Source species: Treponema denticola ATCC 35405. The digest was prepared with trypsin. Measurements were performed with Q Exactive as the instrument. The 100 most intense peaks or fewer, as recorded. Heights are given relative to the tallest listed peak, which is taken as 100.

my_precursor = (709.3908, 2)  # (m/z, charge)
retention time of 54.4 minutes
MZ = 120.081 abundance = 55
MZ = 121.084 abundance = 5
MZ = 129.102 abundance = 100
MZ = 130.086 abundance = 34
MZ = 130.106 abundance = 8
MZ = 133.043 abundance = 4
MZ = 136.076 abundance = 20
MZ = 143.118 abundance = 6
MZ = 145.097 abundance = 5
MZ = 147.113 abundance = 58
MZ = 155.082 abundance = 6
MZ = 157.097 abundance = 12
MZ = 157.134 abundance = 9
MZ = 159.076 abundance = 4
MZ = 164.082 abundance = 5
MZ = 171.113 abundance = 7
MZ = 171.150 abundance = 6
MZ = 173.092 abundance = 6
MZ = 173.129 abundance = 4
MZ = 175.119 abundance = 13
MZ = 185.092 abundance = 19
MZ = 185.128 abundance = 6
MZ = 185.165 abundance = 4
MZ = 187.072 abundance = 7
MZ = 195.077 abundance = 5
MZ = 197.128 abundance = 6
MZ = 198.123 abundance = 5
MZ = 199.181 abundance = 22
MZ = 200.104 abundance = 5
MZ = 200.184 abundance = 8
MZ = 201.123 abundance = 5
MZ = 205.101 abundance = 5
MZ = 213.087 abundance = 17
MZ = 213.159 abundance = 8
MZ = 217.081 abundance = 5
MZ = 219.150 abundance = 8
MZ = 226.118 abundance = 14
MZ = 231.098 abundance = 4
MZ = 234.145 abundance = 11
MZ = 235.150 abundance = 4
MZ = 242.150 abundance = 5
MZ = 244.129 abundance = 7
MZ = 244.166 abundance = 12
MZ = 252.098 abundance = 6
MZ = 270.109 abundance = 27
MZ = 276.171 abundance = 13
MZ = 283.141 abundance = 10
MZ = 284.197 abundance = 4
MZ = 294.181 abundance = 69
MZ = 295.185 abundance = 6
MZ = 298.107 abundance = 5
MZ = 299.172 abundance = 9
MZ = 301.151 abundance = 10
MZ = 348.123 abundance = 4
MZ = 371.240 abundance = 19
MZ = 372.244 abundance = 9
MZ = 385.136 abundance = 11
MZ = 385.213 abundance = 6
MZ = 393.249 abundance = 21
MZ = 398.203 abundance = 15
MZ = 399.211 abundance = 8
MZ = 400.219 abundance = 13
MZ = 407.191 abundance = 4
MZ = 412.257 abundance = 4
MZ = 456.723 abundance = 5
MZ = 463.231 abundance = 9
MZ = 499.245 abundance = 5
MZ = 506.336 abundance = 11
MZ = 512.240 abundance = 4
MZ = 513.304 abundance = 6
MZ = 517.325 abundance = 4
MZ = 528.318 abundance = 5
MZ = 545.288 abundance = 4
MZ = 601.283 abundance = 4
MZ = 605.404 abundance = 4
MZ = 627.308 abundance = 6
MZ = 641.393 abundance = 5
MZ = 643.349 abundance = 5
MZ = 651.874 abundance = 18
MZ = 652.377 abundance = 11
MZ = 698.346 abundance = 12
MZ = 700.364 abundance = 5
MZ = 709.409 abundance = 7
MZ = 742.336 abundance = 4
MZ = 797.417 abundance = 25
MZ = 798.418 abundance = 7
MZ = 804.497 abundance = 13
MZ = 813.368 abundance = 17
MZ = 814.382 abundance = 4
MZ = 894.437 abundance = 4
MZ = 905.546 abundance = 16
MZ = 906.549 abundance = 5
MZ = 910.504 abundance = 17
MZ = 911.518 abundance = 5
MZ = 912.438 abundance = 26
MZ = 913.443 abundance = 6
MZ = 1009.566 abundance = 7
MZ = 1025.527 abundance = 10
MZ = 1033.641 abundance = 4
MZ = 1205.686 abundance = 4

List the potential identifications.
DPGDKTGAAVIVFK [0.99]

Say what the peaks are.
147.113: y1
294.181: y2
393.249: y3
506.336: y4
605.404: y5
804.497: y8
905.546: y9
1033.641: y10
517.325: y10²⁺
1205.686: y12
651.874: y13²⁺
213.087: b2
270.109: b3
385.136: b4
742.336: b8
813.368: b9
407.191: b9²⁺
912.438: b10
456.723: b10²⁺
1025.527: b11
129.102: y1-H2O
130.086: y1-NH3
276.171: y2-H2O
195.077: b2-H2O
252.098: b3-H2O
894.437: b10-H2O
185.092: a2
143.118: AV-CO internal
155.082: PG internal
159.076: TG internal
171.113: AV internal
185.165: VI-CO internal
200.104: GAA internal
213.159: VI internal
242.150: AAV internal
244.129: DK internal
284.197: AVI internal
299.172: GAAV internal
301.151: GDK internal
398.203: PGDK internal
120.081: immonium F
121.084: immonium F 13C
130.106: y1-H2O 13C
295.185: y2 13C
652.377: y13²⁺ 13C
906.549: y9 13C
913.443: b10 13C

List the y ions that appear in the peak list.
y1, y2, y3, y4, y5, y8, y9, y10, y12 and y13.

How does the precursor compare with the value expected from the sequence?
That is an error of +4.1 ppm, since the calculated m/z is 709.3879.

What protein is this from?
Uncharacterized protein TP-0789 domain-containing protein (TDE_2703, Q73J73), residues 70 to 83.

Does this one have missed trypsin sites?
1, namely after K5.